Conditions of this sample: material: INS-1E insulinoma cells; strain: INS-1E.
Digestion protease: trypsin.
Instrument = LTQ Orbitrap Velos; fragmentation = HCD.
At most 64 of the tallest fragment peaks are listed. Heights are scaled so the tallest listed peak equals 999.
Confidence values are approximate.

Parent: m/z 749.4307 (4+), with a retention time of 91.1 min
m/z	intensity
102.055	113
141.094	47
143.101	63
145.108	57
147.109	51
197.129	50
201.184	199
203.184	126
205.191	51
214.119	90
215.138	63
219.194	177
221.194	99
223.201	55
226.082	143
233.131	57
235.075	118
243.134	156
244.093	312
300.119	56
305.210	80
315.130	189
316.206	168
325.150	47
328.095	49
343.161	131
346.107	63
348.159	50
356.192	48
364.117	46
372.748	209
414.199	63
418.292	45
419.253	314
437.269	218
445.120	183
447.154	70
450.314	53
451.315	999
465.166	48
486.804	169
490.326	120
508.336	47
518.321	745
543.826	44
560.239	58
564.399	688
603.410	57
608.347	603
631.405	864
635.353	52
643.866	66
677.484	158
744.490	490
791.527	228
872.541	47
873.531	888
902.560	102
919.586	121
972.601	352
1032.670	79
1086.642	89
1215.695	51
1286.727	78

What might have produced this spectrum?
1) [+304.2054]-NVILEVNEAVLTESM[+15.9949]IQNLIK[+304.2054], probability 0.99

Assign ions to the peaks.
451.315 (y_1); 564.399 (y_2); 677.484 (y_3); 791.527 (y_4); 919.586 (y_5); 1032.670 (y_6); 419.253 (b_1); 518.321 (b_2); 631.405 (b_3); 744.490 (b_4); 873.531 (b_5); 972.601 (b_6); 1086.642 (b_7); 1215.695 (b_8); 1286.727 (b_9); 902.560 (y_5-NH3); 490.326 (a_2); 603.410 (a_3); 197.129 (int. LT-H2O); 214.119 (int. VN); 215.138 (int. LT); 226.082 (int. NE-H2O); 235.075 (int. SM[+15.9949]); 243.134 (int. LE); 244.093 (int. NE); 315.130 (int. NEA); 325.150 (int. EVN-H2O); 343.161 (int. EVN); 346.107 (int. ESM[+15.9949]-H2O); 348.159 (int. SM[+15.9949]I); 356.192 (int. IQN); 364.117 (int. ESM[+15.9949]); 414.199 (int. VNEA); 465.166 (int. TESM[+15.9949]); 102.055 (Imm-E); 305.210 (tag ion)

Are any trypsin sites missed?
The peptide contains none.

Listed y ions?
y1, y2, y3, y4, y5 and y6.

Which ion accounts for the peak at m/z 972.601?
Ion b_6 is the peak at m/z 972.601: the first 6 residues (NVILEV), charge 1+.